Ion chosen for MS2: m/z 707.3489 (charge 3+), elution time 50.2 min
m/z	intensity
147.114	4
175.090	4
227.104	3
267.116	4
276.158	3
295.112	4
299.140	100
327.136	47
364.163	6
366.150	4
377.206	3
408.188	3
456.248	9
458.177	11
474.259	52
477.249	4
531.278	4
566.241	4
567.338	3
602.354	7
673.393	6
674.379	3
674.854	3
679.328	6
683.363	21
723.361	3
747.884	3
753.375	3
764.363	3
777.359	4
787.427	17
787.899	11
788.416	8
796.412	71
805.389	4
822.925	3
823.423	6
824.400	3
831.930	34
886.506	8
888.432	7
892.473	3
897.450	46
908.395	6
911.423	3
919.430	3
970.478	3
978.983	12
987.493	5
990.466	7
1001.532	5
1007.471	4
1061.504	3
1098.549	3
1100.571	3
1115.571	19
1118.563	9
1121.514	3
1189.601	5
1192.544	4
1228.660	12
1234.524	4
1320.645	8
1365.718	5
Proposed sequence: YYMAPEHLNDVNAKPTEK (near certain, 99%)
Modifications: none
Error: +9.6 ppm
Share of listed intensity explained: 79%
Backbone bonds with an ion: 16 of 17
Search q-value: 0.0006
Neutral mass: 2119.025 Da
Order not fixed by the main ion series: V11-N12
Ions assigned: {"y1": 147.11, "y2": 276.16, "y3": 377.21, "y4": 474.26, "y5": 602.35, "y6": 673.39, "y8": 886.51, "y9": 1001.53, "y10": 1115.57, "y11": 1228.66, "y12": 1365.72, "y12^2": 683.36, "y13^2": 747.88, "y14^2": 796.41, "y15^2": 831.93, "y16^2": 897.45, "y17^2": 978.98, "b2": 327.14, "b3": 458.18, "b10": 1234.52, "y4-H2O": 456.25, "y10-NH3": 1098.55, "y12-NH3^2": 674.85, "y14-NH3^2": 787.90, "y15-H2O^2": 822.93, "y15-NH3^2": 823.42, "y17-NH3^2": 970.48, "a2": 299.14, "PE internal": 227.10, "YM-CO internal": 267.12, "YM internal": 295.11, "PEH internal": 364.16, "YMA internal": 366.15, "PEHL internal": 477.25}

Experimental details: The origin of the sample is Homo sapiens. Recorded for this sample: strain: HEK293T; material: cells; genotype: overexpression of Flag-tagged human RIPK1; treatment: anti-Flag pull-down of Flag-RIPK1; extract: anti-Flag immunoprecipitate, in-gel tryptic digest. Cleaved with trypsin. Recorded with HCD fragmentation (instrument: Orbitrap Fusion).